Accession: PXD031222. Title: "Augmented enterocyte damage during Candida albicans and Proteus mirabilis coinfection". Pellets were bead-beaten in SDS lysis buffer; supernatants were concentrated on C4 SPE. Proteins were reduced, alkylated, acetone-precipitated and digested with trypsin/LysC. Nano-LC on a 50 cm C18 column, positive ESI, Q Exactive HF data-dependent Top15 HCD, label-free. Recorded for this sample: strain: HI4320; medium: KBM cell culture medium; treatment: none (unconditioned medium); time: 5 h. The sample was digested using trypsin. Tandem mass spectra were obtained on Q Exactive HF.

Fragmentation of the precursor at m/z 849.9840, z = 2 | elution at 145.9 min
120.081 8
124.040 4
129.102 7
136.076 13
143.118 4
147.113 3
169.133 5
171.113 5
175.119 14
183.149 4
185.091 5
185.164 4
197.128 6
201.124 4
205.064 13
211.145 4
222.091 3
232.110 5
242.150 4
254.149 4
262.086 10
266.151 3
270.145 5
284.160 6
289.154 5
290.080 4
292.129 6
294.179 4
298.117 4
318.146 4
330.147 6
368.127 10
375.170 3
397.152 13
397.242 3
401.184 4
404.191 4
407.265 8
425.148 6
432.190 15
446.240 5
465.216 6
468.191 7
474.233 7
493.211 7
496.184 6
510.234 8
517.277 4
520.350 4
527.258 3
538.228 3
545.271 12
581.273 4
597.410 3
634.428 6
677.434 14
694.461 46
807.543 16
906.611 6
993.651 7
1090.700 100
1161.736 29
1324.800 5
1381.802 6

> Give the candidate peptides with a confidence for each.
IGM(ox)GYAPSVLPPVILR
Est. probability: 0.99

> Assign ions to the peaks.
| m/z | ion |
|---|---|
| 1090.700 | y10 |
| 694.461 | y6 |
| 1161.736 | y11 |
| 807.543 | y7 |
| 677.434 | y6-NH3 |
| 175.119 | y1 |
| 205.064 | internal-GM(ox) |
| 136.076 | immonium Y |
| 545.271 | b6-CH4SO |
| 262.086 | internal-GM(ox)G |
| 368.127 | internal-M(ox)GY |
| 407.265 | internal-VLPP |
| 510.234 | a5 |
| 474.233 | b5-CH4SO |
| 993.651 | y9 |
| 1381.802 | y13 |
| 906.611 | y8 |
| 292.129 | internal-GYA |
| 197.128 | internal-PV |
| 425.148 | internal-GM(ox)GY |
| 284.160 | internal-PSV |
| 185.091 | internal-PS |
| 1324.800 | y12 |
| 171.113 | b2 |
| 169.133 | internal-PV-CO |
| 183.149 | internal-LP-CO |
| 143.118 | a2 |
| 254.149 | b3-CH4SO |
| 294.179 | internal-PPV |
| 520.350 | internal-PPVIL |
| 211.145 | internal-LP |
| 318.146 | b3 |
| 375.170 | b4 |
| 397.242 | internal-PSVL |
| 597.410 | y5 |
| 266.151 | internal-PSV-H2O |
| 538.228 | b5 |

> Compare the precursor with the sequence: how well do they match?
By calculation the m/z is 849.9842, which means an error of -0.2 ppm.

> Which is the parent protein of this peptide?
Glycine dehydrogenase (decarboxylating) (gcvP, B4F0N7, Proteus mirabilis), residues 85 to 100.

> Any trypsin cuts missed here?
No site was missed.

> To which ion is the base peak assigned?
m/z 1090.700 is assigned as y10, that is, the last 10 residues (PSVLPPVILR), charge 1+.